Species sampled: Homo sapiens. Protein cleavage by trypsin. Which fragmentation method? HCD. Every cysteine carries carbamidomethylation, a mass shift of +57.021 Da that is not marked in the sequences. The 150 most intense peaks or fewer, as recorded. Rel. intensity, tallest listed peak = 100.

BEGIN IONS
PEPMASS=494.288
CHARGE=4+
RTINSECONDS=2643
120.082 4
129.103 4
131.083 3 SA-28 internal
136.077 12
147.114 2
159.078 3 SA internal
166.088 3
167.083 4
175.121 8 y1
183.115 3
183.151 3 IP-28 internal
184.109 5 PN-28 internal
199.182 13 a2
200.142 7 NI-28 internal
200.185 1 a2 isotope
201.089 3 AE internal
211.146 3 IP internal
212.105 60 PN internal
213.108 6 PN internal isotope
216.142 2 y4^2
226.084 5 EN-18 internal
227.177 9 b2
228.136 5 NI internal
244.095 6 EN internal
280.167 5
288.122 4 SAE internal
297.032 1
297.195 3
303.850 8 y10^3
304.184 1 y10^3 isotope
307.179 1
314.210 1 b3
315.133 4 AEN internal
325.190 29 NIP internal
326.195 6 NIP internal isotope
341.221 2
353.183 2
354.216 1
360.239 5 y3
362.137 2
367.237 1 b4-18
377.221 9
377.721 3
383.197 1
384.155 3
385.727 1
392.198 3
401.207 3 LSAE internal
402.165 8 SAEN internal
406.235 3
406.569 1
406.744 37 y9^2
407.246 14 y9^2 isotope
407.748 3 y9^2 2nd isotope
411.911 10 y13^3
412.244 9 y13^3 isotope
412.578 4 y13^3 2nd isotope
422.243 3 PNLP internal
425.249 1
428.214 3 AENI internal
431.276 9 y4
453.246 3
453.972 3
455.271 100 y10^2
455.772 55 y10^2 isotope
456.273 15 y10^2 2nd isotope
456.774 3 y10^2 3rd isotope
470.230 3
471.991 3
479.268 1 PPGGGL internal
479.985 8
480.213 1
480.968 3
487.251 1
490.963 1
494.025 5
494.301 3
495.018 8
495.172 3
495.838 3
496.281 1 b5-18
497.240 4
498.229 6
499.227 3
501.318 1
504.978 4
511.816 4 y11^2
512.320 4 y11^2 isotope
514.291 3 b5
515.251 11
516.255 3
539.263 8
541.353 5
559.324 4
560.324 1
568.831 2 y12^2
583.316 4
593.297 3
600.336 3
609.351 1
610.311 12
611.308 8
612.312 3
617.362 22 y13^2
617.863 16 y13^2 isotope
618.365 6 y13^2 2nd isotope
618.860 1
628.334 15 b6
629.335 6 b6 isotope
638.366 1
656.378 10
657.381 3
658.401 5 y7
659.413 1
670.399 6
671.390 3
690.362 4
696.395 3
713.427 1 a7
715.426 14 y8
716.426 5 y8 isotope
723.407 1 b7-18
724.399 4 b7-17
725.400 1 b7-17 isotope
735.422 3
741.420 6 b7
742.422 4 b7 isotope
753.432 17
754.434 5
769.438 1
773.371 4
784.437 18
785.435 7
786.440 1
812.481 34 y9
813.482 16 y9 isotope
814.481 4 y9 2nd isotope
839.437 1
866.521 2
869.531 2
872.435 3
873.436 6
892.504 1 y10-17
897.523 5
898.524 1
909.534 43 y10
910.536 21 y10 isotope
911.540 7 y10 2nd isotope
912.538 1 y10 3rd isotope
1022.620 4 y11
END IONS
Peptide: ILSAENIPNLPPGGGLAGKR (secure)
Explained intensity: 69%
Species: Homo sapiens